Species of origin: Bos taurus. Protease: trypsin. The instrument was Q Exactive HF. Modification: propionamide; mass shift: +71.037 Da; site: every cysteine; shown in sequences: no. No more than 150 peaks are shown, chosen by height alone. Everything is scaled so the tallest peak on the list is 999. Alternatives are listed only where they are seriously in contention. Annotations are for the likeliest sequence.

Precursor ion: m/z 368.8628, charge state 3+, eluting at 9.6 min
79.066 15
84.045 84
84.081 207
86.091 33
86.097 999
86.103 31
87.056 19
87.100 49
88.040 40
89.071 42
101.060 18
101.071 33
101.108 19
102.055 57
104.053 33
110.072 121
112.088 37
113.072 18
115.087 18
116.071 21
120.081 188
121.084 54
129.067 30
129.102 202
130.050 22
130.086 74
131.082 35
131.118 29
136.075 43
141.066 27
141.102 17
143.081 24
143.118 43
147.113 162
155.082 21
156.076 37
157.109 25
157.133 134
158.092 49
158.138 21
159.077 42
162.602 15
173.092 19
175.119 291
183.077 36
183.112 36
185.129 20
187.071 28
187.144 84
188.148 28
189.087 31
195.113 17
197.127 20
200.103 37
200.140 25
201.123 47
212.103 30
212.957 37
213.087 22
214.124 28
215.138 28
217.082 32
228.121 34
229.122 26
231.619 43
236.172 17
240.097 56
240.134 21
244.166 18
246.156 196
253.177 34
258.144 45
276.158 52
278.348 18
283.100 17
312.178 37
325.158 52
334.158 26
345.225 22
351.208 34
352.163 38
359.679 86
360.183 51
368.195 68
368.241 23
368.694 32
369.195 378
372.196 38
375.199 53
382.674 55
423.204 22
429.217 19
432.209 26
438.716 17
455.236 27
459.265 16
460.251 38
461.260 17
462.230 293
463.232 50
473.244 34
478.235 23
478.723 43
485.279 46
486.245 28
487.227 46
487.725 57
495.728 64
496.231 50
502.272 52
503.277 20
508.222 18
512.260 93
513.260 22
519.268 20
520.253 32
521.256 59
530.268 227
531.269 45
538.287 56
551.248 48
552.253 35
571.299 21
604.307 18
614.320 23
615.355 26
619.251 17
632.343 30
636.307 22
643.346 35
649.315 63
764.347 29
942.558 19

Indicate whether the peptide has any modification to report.
No reportable modification.

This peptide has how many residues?
The peptide is 11 residues long.

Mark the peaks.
{"175.119": "y1 +R", "246.156": "y2 +A", "375.199": "y3 +E", "462.230": "y4 +S", "231.619": "y4^2+", "632.343": "y6 +GL", "158.092": "b3^2+ +RGT", "372.196": "b4 +G", "473.244": "b5 +T", "530.268": "b6 +G", "643.346": "b7 +L", "157.109": "y1-H2O", "614.320": "y6-H2O", "455.236": "b5-H2O", "228.121": "b5-H2O^2+", "512.260": "b6-H2O", "502.272": "a6", "615.355": "a7", "240.134": "internal GLS-H2O", "258.144": "internal GLS", "84.045": "E-H2O immonium", "86.097": "L/I immonium", "102.055": "E immonium", "112.088": "R-NH3 immonium", "87.100": "L/I immonium M+1", "463.232": "y4 M+1", "503.277": "a6 M+1", "513.260": "b6-H2O M+1", "531.269": "b6 M+1"}

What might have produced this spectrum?
RGTGTGLSEAR
Conf.: very high, 99%
Runners-up: -

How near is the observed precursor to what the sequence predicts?
Compared with the calculated m/z (368.8634), the error amounts to -1.6 ppm.

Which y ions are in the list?
y1, y2, y3, y4 and y6.

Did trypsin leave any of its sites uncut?
1: after R1.